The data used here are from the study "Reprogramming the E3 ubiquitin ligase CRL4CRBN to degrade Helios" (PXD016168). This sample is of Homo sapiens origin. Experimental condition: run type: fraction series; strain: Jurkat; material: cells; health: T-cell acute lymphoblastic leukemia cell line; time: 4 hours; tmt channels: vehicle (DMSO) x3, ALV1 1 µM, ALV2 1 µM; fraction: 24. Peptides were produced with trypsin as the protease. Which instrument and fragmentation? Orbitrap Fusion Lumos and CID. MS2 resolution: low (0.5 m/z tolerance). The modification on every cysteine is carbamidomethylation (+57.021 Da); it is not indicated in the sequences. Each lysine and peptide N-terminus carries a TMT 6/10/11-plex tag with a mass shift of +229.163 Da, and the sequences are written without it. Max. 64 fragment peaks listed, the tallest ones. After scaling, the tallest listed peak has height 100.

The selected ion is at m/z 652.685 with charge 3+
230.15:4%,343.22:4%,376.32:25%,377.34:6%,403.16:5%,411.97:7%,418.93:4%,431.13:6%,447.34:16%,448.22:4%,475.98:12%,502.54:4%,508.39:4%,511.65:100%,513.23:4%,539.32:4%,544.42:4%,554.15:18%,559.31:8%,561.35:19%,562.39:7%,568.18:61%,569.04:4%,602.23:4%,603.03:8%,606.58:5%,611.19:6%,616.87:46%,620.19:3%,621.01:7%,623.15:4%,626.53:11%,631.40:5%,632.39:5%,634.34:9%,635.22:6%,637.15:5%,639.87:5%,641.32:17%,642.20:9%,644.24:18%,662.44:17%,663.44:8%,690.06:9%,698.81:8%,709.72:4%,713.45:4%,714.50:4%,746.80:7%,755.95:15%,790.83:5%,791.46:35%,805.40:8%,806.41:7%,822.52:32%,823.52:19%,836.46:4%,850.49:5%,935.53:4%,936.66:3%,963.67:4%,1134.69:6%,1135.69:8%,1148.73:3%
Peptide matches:
#1 GHDSPINAICTNAK - 0.99
Modifications: only the fixed ones
Elemental formula: C77[13C]8H140N22[15N]2O26S
Matched intensity: 57%
From protein: Kinesin-like protein KIF21B (KIF21B, O75037)
Position in protein: 1585-1598
Ions assigned: 376.32 y(1); 377.34 y(1) iso1; 447.34 y(2); 448.22 y(2) iso1; 475.98 b(7) 2+; 511.65 b(8) 2+; 539.32 b(3); 561.35 y(3); 562.39 y(3) iso1; 568.18 b(9) 2+; 616.87 y(9) 2+; 662.44 y(4); 663.44 y(4) iso1; 698.81 b(11) 2+; 790.83 b(13) 2+; 805.40 y(5)-NH3; 822.52 y(5); 823.52 y(5) iso1; 836.46 b(6); 935.53 y(6); 1134.69 b(9)